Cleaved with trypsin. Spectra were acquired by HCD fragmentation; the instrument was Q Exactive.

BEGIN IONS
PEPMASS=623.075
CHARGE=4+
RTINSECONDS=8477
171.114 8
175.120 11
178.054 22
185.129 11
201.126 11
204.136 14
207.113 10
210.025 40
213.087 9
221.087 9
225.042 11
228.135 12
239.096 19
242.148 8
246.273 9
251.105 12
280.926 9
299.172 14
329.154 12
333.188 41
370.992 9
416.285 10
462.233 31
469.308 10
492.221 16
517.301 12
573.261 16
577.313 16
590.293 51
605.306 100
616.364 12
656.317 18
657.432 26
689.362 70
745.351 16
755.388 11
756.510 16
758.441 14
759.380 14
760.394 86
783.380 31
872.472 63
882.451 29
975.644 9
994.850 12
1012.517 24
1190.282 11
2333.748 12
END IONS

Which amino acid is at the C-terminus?
R (arginine).

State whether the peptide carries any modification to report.
No reportable modification.

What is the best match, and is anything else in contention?
RGDYIPGIKVDGMDVLAVQEGTR
Match confidence: 0.99
Other candidates: none found

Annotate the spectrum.
175.120 is y1, 333.188 is y3, 462.233 is y4, 590.293 is y5, 689.362 is y6, 760.394 is y7, 329.154 is b3, 492.221 is b4, 605.306 is b5, 759.380 is b7, 872.472 is b8, 577.313 is b16^3, 573.261 is y5-NH3, 171.114 is internal-GI, 185.129 is internal-LA, 228.135 is internal-VQ, 299.172 is internal-AVQ

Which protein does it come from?
pyruvate dehydrogenase (acetyl-transferring) (LtaPh_1813400, A0A640KF87, Leishmania tarentolae), residues 236 to 258.

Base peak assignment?
At m/z 605.306: b5, corresponding to the first 5 residues (RGDYI), charge 1+.